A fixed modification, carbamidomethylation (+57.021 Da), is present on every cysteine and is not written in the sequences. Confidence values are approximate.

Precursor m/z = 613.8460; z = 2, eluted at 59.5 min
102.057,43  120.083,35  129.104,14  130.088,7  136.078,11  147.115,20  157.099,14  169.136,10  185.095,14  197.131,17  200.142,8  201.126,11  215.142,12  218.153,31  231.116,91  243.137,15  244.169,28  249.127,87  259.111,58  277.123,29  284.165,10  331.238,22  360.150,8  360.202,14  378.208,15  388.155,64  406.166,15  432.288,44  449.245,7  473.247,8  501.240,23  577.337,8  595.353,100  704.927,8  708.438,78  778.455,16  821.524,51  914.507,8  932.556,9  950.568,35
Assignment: EFELLYTLAK
Confidence: 99%
Formula: C59H91N11O17; Mass error: +14.7 ppm; Bonds covered: 8 of 9; Stretches of unproven order: E1-F2
Peak annotations:
m/z 147.12: y1
m/z 218.15: y2
m/z 331.24: y3
m/z 432.29: y4
m/z 595.35: y5
m/z 708.44: y6
m/z 821.52: y7
m/z 950.57: y8
m/z 277.12: b2
m/z 406.17: b3
m/z 129.10: y1-H2O
m/z 130.09: y1-NH3
m/z 200.14: y2-H2O
m/z 201.13: y2-NH3
m/z 577.34: y5-H2O
m/z 932.56: y8-H2O
m/z 259.11: b2-H2O
m/z 388.16: b3-H2O
m/z 501.24: b4-H2O
m/z 102.06: a1
m/z 249.13: a2
m/z 197.13: int. TL-H2O
m/z 215.14: int. TL
m/z 243.14: int. EL
m/z 378.21: int. LYT
m/z 449.25: int. YTLA
m/z 120.08: imm. F
m/z 136.08: imm. Y

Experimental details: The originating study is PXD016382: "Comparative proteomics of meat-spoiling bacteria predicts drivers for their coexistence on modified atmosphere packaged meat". Conditions of this sample: material: bacterial cells; medium: meat simulation medium; time: exponential growth phase. Protease used: trypsin. Acquisition details: instrument Q Exactive HF-X, fragmentation HCD.